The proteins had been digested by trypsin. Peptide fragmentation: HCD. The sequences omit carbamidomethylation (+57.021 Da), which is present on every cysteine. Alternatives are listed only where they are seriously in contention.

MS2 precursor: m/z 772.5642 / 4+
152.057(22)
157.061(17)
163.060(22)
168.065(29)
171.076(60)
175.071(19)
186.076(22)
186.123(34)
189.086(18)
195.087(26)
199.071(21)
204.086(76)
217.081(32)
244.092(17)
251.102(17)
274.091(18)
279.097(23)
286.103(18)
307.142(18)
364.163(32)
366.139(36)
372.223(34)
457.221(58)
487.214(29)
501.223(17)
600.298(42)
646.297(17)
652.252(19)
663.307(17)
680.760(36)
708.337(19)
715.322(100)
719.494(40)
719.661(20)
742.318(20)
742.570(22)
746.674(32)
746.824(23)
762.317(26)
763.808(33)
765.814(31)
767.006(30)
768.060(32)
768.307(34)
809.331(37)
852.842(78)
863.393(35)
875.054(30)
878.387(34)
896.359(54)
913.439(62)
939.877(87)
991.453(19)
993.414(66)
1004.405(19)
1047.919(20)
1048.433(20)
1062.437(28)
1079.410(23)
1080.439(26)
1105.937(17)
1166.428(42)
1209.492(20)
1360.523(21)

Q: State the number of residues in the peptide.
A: Residues: 29.

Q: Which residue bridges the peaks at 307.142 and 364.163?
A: Gap of 57.021 observed, consistent with residue mass 57.021 for glycine (G).

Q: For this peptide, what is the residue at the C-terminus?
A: K, that is, lysine.

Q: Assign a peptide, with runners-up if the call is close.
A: KENDIDYDSESSSSGLGHSSDDSSSHGCK
How sure: high

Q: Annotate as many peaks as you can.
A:
b6 715.322
y19^2 939.877
y17^2 852.842
b8 993.414
y18^2 896.359
y11 1166.428
b5 600.298
y16^2 809.331
y13^2 680.760
b7 878.387
parent-NH3^4 768.307
parent-H2O^4 768.060
int(SE) 217.081
y3 364.163
y15^2 765.814
b4 487.214
b9-H2O 1062.437
int(GH) 195.087
b9 1080.439
y7 762.317
y10 1079.410
int(DY) 279.097
int(SE-H2O) 199.071
y13 1360.523
y21^2 1047.919
b10 1209.492
b20^2 1048.433
int(SS) 175.071
y12^2 652.252
y20^2 1004.405
y2 307.142
int(SE-CO) 189.086
y4 501.223
int(SS-H2O) 157.061
int(EN) 244.092
int(DY-CO) 251.102
b21^2 1105.937

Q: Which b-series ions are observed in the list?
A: b4, b5, b6, b7, b8, b9, b10, b20 and b21.

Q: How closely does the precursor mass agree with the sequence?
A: The theoretical value, m/z 772.5643, yields a relative error of -0.1 ppm.

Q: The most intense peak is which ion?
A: The m/z 715.322 peak is b6, meaning the first 6 residues (KENDID), charge 1+.